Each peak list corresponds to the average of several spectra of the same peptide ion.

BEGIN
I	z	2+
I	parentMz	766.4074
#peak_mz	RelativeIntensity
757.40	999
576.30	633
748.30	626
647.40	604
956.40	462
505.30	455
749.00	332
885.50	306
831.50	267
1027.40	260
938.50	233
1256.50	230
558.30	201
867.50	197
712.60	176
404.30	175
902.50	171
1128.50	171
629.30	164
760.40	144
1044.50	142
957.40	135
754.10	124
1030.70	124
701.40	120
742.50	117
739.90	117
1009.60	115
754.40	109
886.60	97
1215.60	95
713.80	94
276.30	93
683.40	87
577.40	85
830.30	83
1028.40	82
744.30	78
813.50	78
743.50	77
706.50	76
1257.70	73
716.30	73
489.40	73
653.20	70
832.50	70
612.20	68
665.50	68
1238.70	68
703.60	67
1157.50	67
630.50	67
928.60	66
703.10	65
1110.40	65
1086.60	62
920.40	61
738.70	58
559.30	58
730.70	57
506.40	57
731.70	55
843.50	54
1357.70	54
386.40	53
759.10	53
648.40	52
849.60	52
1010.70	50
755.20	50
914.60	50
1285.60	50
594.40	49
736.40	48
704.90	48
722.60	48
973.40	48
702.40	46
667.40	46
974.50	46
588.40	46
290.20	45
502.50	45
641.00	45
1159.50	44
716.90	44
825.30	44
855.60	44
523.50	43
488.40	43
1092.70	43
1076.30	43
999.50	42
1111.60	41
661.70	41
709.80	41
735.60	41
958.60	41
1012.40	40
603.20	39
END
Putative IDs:
* LTSAEGAAAIAATQTR: very strong
PTMs: none
Share of listed intensity explained: 56%
Cleavages seen: 10 of 15
Taxon: Schizosaccharomyces pombe
Residues the ladder does not order: L1-E5, G6-A7
Fragment assignments: 276.30 is y(2), 404.30 is y(3), 505.30 is y(4), 506.40 is y(4) isotope, 558.30 is y(5)-H2O, 576.30 is y(5), 577.40 is y(5) isotope, 629.30 is y(6)-H2O, 647.40 is y(6), 648.40 is y(6) isotope, 683.40 is b(8)-H2O, 701.40 is b(8), 702.40 is b(8) isotope, 742.50 is y(7)-H2O, 754.40 is b(9)-H2O, 757.40 is parent-H2O++, 760.40 is y(7), 813.50 is y(8)-H2O, 831.50 is y(8), 832.50 is y(8) isotope, 867.50 is b(10)-H2O, 885.50 is b(10), 886.60 is b(10) isotope, 902.50 is y(9), 938.50 is b(11)-H2O, 956.40 is b(11), 957.40 is b(11) isotope, 1009.60 is b(12)-H2O, 1010.70 is b(12)-H2O isotope, 1030.70 is y(11), 1128.50 is b(13), 1238.70 is b(14)-H2O, 1357.70 is b(15)

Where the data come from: Biological source: Schizosaccharomyces pombe. The fragments were produced by CID. Low-resolution MS/MS; allow 0.5 m/z on fragment masses.